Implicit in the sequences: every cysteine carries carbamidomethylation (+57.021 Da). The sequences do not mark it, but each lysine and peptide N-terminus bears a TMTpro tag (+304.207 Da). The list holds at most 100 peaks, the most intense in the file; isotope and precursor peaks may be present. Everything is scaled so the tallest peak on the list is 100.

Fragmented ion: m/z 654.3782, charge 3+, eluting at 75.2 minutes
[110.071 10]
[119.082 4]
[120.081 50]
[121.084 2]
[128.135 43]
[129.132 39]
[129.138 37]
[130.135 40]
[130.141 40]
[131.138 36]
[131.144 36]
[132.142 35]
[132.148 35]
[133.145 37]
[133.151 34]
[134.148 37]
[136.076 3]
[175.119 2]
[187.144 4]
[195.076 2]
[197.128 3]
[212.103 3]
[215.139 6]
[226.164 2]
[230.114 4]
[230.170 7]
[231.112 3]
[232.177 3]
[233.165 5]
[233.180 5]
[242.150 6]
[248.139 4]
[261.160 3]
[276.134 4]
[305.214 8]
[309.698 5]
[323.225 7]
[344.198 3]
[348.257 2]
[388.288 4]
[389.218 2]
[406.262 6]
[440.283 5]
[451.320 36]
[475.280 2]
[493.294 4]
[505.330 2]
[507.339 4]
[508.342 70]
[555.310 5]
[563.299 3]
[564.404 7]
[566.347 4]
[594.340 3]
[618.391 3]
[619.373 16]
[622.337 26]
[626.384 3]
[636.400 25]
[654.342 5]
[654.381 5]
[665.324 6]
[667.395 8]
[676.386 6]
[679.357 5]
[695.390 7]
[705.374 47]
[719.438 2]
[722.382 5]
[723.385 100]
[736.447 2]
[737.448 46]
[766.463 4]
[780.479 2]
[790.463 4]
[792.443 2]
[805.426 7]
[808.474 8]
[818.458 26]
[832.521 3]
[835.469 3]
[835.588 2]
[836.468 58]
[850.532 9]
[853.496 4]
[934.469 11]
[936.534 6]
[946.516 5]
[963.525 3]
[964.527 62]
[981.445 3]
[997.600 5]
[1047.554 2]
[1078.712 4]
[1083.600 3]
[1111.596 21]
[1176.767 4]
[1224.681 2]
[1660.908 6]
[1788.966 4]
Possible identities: {"TSETIQFLTQGK": "99%"}
Modifications: only the fixed ones
Elemental formula: C75[13C]14H147N17[15N]4O27
Calculated mass: 1960.1126 Da
Explained intensity: 86%
Observed mass: 1960.113 Da
Peak annotations:
120.08	F immonium
121.08	F immonium+i
128.14	tag reporter
129.13	tag reporter
129.14	tag reporter
130.14	tag reporter
130.14	tag reporter
131.14	tag reporter
131.14	tag reporter
132.14	tag reporter
132.15	tag reporter
133.15	tag reporter
133.15	tag reporter
134.15	tag reporter
187.14	internal-TI-28
197.13	internal-TI-18
212.10	internal-TQ-18
215.14	internal-TI
226.16	y(1)^2
230.11	internal-TQ
233.17	internal-FL-28
242.15	internal-IQ
248.14	internal-QF-28
261.16	internal-FL
276.13	internal-QF
305.21	intact tag
389.22	internal-IQF
406.26	b(1)
451.32	y(1)
475.28	b(2)-18
493.29	b(2)
508.34	y(2)
594.34	a(3)
618.39	y(3)-18
619.37	y(3)-17
622.34	b(3)
636.40	y(3)
654.38	precursor^3
695.39	a(4)
705.37	b(4)-18
719.44	y(4)-18
723.39	b(4)
737.45	y(4)
808.47	a(5)
818.46	b(5)-18
832.52	y(5)-18
836.47	b(5)
850.53	y(5)
936.53	a(6)
946.52	b(6)-18
964.53	b(6)
997.60	y(6)
1083.60	a(7)
1111.60	b(7)
1224.68	b(8)

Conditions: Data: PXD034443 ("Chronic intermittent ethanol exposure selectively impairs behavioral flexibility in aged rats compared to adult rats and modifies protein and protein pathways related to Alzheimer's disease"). Sample from Rattus norvegicus. Conditions of this sample: material: hippocampus; time: aged (70 weeks old at start); tmt mix: ethanol gavage and water gavage rats; fraction: 11. Digestion of the proteins employed trypsin. Spectra from Q Exactive HF.